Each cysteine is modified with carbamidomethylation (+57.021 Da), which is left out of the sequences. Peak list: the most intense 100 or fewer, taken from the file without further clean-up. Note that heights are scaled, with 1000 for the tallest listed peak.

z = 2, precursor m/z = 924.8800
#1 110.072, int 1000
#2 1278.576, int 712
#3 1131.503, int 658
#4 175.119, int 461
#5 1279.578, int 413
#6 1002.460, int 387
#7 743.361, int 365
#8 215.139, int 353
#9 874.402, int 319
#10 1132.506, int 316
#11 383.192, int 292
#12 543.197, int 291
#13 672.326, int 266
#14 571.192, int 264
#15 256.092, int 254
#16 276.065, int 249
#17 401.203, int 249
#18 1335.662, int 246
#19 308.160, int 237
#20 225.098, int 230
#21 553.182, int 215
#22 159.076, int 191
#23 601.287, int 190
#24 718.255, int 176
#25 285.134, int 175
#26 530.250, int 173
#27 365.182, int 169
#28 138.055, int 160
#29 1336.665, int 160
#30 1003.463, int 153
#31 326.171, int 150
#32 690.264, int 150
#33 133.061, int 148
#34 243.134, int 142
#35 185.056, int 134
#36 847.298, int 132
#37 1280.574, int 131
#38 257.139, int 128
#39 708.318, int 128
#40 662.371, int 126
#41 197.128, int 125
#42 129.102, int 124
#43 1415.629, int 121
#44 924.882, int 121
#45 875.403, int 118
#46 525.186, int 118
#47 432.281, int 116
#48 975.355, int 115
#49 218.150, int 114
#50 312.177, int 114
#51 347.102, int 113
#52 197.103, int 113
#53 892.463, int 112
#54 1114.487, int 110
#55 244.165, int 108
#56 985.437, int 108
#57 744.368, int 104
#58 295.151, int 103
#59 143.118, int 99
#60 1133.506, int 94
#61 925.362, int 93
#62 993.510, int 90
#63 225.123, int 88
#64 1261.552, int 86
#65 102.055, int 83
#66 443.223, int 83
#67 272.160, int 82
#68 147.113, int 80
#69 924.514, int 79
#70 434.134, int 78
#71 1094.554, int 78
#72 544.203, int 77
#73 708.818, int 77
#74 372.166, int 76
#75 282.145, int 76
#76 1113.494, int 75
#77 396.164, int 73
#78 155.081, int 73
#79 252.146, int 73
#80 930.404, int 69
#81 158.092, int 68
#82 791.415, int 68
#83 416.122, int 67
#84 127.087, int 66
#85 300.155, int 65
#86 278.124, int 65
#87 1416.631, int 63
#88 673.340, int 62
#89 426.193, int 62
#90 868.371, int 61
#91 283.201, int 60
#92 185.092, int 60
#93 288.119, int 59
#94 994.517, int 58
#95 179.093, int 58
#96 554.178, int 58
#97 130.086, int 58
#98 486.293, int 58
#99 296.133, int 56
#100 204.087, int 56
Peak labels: 102.06 imm. E; 110.07 imm. H; 158.09 y1-NH3; 159.08 AS internal; 175.12 y1; 197.10 SH-CO internal; 225.10 SH internal; 257.14 HF-CO internal; 276.07 b2; 278.12 ASH-H2O internal; 285.13 HF internal; 295.15 y2-NH3; 296.13 ASH internal; 312.18 y2; 347.10 b3; 372.17 SHF internal; 416.12 b4-H2O; 426.19 y3-NH3; 434.13 b4; 530.25 y4; 543.20 a5; 544.20 a5+i; 553.18 b5-H2O; 571.19 b5; 601.29 y5; 672.33 y6; 690.26 a6; 708.32 y12(2+); 708.82 y12(2+)+i; 718.26 b6; 743.36 y7; 744.37 y7+i; 847.30 b7; 874.40 y8; 875.40 y8+i; 924.88 precursor(2+); 975.36 b8; 985.44 y9-NH3; 1002.46 y9; 1003.46 y9+i; 1113.49 y10-H2O; 1131.50 y10; 1132.51 y10+i; 1133.51 y10+2i; 1261.55 y11-NH3; 1278.58 y11; 1279.58 y11+i; 1280.57 y11+2i; 1415.63 y12; 1416.63 y12+i
Potential peptides: {"DCASHFEQMAAASMHR": "very high"}
PTMs: only the fixed ones
Elemental formula: C74H113N25O25S3
Explained intensity: 64%
From protein: Sulfhydryl oxidase 1 (QSOX1, O00391)
Species: Homo sapiens
Precursor neutral mass: 1847.745 Da

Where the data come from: This one is from Homo sapiens. Proteome profiling of primary human endothelial cells and fibroblasts activated with interleukin 1-beta, fractionated into secreted, cytoplasmic and nuclear proteins, to define cell type-specific inflammatory signatures. This dataset holds the secreted proteins (supernatant) of stimulated dermal fibroblasts, three biological replicates each injected twice. Conditions of this sample: material: cell culture supernatant; extract: secreted protein fraction; treatment: interleukin 1-beta; method: data-dependent LC-MS/MS, Q Exactive, label-free. The proteins were cleaved with trypsin. Precursor fragmentation: HCD.